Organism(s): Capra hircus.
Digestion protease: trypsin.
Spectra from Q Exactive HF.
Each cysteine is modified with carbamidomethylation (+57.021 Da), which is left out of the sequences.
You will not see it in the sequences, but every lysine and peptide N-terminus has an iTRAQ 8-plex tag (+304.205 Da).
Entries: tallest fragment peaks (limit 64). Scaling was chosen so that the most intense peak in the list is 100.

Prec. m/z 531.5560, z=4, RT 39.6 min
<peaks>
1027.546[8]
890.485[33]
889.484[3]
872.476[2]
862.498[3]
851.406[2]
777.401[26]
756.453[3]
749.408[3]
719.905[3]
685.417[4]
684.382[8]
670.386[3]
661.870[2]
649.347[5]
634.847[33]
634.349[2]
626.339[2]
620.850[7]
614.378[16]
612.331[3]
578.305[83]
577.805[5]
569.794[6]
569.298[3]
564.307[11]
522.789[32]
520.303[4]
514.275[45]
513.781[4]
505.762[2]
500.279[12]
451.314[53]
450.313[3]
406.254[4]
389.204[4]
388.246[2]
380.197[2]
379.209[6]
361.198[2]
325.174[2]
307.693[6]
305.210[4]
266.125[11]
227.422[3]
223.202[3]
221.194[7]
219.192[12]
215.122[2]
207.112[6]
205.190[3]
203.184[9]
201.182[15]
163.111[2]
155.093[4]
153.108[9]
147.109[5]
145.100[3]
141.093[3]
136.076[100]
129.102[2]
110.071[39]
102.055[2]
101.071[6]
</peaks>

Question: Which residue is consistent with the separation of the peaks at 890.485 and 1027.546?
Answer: That is a gap of 137.061, so it matches histidine (H) (residue mass 137.059).

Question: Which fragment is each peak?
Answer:
- 136.076: imm(Y)
- 578.305: b7++
- 451.314: y1+
- 514.275: b6++
- 110.071: imm(H)
- 890.485: b5+
- 634.847: b8++
- 777.401: b4+
- 614.378: y2+
- 266.125: internal HQ
- 684.382: b9++
- 1027.546: b6+
- 101.071: imm(Q)
- 307.693: y2++
- 569.794: b7-NH3++
- 379.209: internal QIH
- 649.347: b3+
- 406.254: b1+
- 305.210: tag ion
- 685.417: y3+
- 520.303: b2+
- 719.905: b10++
- 749.408: a4+
- 756.453: y4+
- 569.298: b7-H2O++
- 626.339: b8-NH3++
- 872.476: b5-H2O+
- 102.055: imm(E)
- 505.762: b6-NH3++

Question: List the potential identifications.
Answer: TNEQIHQLVAAYK
Reliability: very strong, 99%

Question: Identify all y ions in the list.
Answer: y1, y2, y3 and y4.